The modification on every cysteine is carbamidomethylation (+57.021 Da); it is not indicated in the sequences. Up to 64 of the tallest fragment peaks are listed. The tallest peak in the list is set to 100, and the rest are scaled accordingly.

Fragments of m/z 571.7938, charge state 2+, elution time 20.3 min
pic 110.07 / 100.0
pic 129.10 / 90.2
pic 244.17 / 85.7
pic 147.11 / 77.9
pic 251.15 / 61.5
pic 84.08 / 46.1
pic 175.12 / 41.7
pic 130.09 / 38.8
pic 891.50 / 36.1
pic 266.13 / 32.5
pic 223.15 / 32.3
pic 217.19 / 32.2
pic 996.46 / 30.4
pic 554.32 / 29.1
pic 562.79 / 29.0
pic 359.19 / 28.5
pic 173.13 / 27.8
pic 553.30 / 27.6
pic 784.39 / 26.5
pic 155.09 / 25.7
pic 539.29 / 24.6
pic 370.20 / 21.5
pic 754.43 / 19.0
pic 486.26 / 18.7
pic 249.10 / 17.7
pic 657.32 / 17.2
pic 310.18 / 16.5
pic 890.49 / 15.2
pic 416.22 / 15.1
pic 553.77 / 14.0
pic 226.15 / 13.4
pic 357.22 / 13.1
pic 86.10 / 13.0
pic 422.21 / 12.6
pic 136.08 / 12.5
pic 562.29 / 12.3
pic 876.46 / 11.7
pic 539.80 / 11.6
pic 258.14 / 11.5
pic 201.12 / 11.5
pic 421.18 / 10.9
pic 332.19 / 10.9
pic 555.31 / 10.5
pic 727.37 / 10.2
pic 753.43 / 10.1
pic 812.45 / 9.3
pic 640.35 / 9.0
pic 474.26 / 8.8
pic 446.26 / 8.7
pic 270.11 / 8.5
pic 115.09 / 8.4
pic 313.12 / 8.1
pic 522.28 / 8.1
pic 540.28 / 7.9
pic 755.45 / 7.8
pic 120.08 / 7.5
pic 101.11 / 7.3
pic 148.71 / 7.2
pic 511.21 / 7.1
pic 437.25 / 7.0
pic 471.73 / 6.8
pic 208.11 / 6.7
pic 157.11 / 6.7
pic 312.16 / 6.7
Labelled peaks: y1 +K at 147.11, y3 +PD at 359.19, y4 +G at 416.22, y7 +PGS at 657.32, y9++ +RE at 471.73, b2 +SL at 201.12, b3 +R at 357.22, b4 +E at 486.26, b6 +PG at 640.35, b7 +S at 727.37, b8 +G at 784.39, b10 +PD at 996.46, y1-H2O at 129.10, y1-NH3 at 130.09, b6-NH3++ at 312.16, a2 at 173.13, precursor-H2O++ at 562.79, int GPD at 270.11, int PGSGPD at 511.21, immonium K-NH3 at 84.08, immonium L/I at 86.10, immonium K at 101.11
Interpretation: SLREPGSGPDK
Confidence in the match: high
Modified residues: none
Formula: C47H79N15O18
From protein: Hephaestin (Heph, Q9Z0Z4)
Protein positions: 405-415
Organism: Mus musculus
Residues the ladder does not order: S1-L2, P5-G6, P9-D10

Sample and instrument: Biological source: Mus musculus. Sample details: strain: C57BL/6; material: jejunum enterocytes. Peptides were produced with trypsin as the protease. Acquired with HCD fragmentation.